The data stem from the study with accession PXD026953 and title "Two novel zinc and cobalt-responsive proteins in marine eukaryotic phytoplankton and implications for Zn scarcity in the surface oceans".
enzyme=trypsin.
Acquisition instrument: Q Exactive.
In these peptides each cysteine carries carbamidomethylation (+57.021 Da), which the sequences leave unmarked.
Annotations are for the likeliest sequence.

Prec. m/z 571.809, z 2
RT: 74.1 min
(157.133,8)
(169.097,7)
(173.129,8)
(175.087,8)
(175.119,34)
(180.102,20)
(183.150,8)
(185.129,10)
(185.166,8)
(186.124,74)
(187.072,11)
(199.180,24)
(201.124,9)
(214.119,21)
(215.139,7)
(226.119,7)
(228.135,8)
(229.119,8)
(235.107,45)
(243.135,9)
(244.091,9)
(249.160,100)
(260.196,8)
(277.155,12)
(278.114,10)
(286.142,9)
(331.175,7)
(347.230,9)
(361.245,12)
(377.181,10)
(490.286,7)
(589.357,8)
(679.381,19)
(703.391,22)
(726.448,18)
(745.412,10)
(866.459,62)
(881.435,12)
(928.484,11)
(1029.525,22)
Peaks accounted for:
249.16: a2
866.46: y7
1029.53: y8
703.39: y6
361.25: y3
277.16: b2
377.18: int YNV
589.36: y5
260.20: y2
490.29: y4
Best hit: LYYNVETLK [0.99]
PTMs: none
Intensity explained: 37%
Protein match: Chitin-binding type-1 domain-containing protein (THAPS_12594, B5YLV4)
Protein positions: 112-120
Measured neutral mass: 1141.603 Da
Stretches of unproven order: L8-K9